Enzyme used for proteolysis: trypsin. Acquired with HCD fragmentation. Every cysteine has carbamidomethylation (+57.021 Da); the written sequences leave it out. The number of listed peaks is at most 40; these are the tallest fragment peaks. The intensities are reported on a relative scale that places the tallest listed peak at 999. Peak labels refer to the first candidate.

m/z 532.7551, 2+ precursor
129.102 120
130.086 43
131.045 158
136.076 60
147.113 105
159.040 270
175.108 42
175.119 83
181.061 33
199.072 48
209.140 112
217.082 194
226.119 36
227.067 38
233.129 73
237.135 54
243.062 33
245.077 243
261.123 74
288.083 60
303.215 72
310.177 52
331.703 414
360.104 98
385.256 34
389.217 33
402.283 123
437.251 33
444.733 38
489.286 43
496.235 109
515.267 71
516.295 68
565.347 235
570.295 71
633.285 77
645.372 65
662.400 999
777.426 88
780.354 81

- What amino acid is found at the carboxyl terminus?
  That is lysine (K).

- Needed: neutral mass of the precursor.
  It comes to 1063.496 Da, via (m/z − 1.00728) × 2.

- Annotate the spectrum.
  129.10 = y1-H2O | 130.09 = y1-NH3 | 131.05 = a1 | 136.08 = Imm-Y | 147.11 = y1 | 159.04 = b1 | 217.08 = int. ED-CO | 227.07 = int. ED-H2O | 233.13 = int. PY-CO | 245.08 = int. ED | 261.12 = int. PY | 288.08 = b2 | 303.22 = y2 | 331.70 = y5++ | 385.26 = y3-NH3 | 389.22 = y6++ | 402.28 = y3 | 444.73 = y7-H2O++ | 516.30 = int. PYVR | 565.35 = y4 | 645.37 = y5-NH3 | 662.40 = y5 | 777.43 = y6

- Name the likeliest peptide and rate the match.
  (carb)-DEDPYVRK (prob. 99%)